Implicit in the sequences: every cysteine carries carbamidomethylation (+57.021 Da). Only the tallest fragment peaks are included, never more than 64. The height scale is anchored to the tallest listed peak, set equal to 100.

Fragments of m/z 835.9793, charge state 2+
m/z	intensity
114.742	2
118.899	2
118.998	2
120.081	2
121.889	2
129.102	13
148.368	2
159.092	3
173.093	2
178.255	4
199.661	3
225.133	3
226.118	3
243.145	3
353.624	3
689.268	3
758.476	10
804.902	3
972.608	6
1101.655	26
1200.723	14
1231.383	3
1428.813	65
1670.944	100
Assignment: KNPMVETLGTVLQLK
Assignment confidence: 90%
PTMs: none | Molecular formula: C74H131N19O22S | Mass error: +0.2 ppm | Matched intensity: 87% | Bonds covered: 5 of 14 | From protein: Tyrosine-protein phosphatase non-receptor type 11 (PTPN11, Q06124) | Location: 199-213 | Taxon: Homo sapiens
Marked peaks: precursor = 1670.94; y13 = 1428.81; y10 = 1101.66; y11 = 1200.72; y1-H2O = 129.10; y7 = 758.48; y9 = 972.61; b2 = 243.15; b2-H2O = 225.13; b2-NH3 = 226.12

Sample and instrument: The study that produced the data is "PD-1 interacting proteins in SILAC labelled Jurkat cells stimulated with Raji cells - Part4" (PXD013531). Sample origin: Homo sapiens. Sample conditions: strain: Jurkat T cells with heavy-labelled Raji B cells; material: PD-1-OST affinity-purified complexes from cell lysate; extract: Strep-Tactin affinity purification. Proteins were subjected to digestion with trypsin. The mass spectrometer was Orbitrap Fusion Lumos. Fragments with a clear isotope pattern were recalculated as singly charged ions.